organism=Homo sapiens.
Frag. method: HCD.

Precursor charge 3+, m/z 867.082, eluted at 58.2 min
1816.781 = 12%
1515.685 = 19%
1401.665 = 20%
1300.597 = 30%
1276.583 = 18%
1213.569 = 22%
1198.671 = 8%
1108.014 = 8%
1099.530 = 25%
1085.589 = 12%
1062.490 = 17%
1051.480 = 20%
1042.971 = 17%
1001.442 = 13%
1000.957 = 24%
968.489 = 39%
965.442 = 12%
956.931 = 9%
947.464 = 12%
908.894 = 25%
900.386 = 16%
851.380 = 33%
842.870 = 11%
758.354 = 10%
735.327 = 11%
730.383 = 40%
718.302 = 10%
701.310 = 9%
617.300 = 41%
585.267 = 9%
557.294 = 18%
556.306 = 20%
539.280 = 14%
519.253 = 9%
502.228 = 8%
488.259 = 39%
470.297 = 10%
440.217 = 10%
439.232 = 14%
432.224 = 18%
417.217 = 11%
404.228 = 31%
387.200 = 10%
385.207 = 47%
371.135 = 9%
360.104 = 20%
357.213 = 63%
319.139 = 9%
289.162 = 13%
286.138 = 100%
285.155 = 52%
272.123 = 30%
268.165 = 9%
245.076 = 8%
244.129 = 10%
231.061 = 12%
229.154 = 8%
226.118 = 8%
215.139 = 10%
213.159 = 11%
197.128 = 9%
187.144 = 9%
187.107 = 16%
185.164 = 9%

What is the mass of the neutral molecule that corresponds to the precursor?
Taking the proton mass 1.00728 off the m/z and then multiplying by 3 gives 2598.224 Da.

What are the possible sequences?
IGDVITAIDGENTSNMTHLEAQNR (0.99)

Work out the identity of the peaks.
b3	286.138
a4	357.213
b4	385.207
y5	617.300
y6	730.383
y8	968.489
y4	488.259
y15²⁺	851.380
GDV internal	272.123
y11	1300.597
y9	1099.530
y16²⁺	908.894
y18²⁺	1000.957
y10	1213.569
y12	1401.665
y19²⁺	1051.480
y13	1515.685
y19-NH3²⁺	1042.971
y16-NH3²⁺	900.386
y2	289.162
y16	1816.781
y17²⁺	965.442
y15-NH3²⁺	842.870
VI internal	213.159
y3	417.217
y13²⁺	758.354
IT internal	215.139
IT-H2O internal	197.128
VI-CO internal	185.164
y17-NH3²⁺	956.931
IT-CO internal	187.144
y20²⁺	1108.014

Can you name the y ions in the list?
y2, y3, y4, y5, y6, y8, y9, y10, y11, y12, y13, y15, y16, y17, y18, y19 and y20.

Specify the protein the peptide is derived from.
PDZ and LIM domain protein 1 (PDLIM1, O00151), residues 46 to 69.